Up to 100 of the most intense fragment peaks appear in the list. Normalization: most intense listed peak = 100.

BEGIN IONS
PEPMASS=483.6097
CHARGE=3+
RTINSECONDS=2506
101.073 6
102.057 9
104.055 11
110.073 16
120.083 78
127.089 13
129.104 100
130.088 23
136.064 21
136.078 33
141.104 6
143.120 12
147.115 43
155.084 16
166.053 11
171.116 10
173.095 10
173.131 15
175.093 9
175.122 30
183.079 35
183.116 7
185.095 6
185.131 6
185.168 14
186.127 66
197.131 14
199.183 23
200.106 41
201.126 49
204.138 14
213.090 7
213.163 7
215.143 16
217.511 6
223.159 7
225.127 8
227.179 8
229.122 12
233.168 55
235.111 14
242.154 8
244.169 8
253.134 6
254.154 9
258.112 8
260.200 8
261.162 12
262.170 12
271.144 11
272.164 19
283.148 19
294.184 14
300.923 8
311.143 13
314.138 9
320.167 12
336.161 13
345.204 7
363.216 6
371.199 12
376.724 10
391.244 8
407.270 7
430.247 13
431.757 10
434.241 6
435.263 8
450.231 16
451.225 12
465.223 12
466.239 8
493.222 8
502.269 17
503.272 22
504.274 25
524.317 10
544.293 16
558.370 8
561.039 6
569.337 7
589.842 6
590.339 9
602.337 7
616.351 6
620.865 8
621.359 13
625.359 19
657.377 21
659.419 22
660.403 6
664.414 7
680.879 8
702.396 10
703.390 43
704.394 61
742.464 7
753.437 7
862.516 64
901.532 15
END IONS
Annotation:
m/z 101.073: Q immonium
m/z 104.055: M immonium
m/z 120.083: F immonium
m/z 129.104: y1-H2O
m/z 130.088: y1-NH3
m/z 147.115: y1
m/z 183.079: b2-NH3
m/z 200.106: b2
m/z 204.138: y3^2+
m/z 253.134: b3-H2O
m/z 271.144: b3
m/z 294.184: y2
m/z 407.270: y3
m/z 431.757: y8^2+
m/z 524.317: y10^2+
m/z 569.337: internal PTSGIL
m/z 589.842: y11^2+
m/z 590.339: y11^2+ M+1
m/z 616.351: y12-H2O^2+
m/z 625.359: y12^2+
m/z 664.414: y6
m/z 680.879: y13-NH3^2+
m/z 862.516: y8
Peptide matches:
- AQAMGKPTSGILFK: 99%
Modifications: none; Monoisotopic mass: 1447.7857 Da; Mass error: +14.9 ppm; Intensity explained: 32%; Bonds covered: 8 of 13; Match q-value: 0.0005; Peptide ends: one end was not made by the enzyme; Stretches of unproven order: A1-Q2, G5-K6, P7-T8, S9-I11

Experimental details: Conditions of this sample: material: bacterial cells; medium: meat simulation medium; time: exponential growth phase. The proteins were cleaved with trypsin. Instrument: Q Exactive HF-X; fragmentation: HCD.